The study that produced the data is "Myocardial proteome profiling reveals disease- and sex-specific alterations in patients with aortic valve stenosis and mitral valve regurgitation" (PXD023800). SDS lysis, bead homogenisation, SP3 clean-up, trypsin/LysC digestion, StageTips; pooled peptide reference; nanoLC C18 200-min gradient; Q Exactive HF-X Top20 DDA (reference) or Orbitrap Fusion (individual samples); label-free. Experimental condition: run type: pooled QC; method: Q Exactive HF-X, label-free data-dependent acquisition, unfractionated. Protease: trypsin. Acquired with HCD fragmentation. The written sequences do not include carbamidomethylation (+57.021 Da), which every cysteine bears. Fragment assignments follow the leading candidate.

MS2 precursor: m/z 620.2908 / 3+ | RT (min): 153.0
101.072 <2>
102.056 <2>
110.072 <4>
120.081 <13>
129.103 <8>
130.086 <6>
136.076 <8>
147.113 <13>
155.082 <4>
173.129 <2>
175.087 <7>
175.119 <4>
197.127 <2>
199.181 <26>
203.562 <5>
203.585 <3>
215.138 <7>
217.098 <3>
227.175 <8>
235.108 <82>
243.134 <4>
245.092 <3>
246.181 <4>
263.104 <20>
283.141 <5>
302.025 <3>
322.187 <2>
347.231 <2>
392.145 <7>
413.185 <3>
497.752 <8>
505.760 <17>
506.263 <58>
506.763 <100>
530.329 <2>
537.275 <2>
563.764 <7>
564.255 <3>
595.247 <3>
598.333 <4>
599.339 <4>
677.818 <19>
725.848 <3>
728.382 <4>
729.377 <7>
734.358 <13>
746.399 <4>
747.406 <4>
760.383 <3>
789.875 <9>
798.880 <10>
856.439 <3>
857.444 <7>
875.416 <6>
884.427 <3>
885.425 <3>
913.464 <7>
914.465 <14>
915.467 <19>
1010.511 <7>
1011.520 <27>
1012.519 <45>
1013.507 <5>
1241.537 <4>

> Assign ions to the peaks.
mz,ion
102.056,imm(E)
110.072,imm(H)
120.081,imm(F)
129.103,y1-18
130.086,y1-17
136.076,imm(Y)
147.113,y1
235.108,a2
245.092,b2-18
246.181,y2
263.104,b2
347.231,y3
392.145,b3
563.764,y9^2+
677.818,y11^2+
725.848,y12-17^2+
734.358,y12^2+
760.383,y6
789.875,y13-18^2+
798.880,y13^2+
875.416,y7
1241.537,y10

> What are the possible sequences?
#1 DFEIIDNHDYSYTVK, probability 0.99

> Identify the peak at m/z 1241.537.
m/z 1241.537 represents y10, namely the last 10 residues (DNHDYSYTVK), charge 1+.

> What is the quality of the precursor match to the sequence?
The error is +4.5 ppm relative to the theoretical m/z of 620.2880.

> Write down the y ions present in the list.
y1, y2, y3, y6, y7, y9, y10, y11, y12 and y13.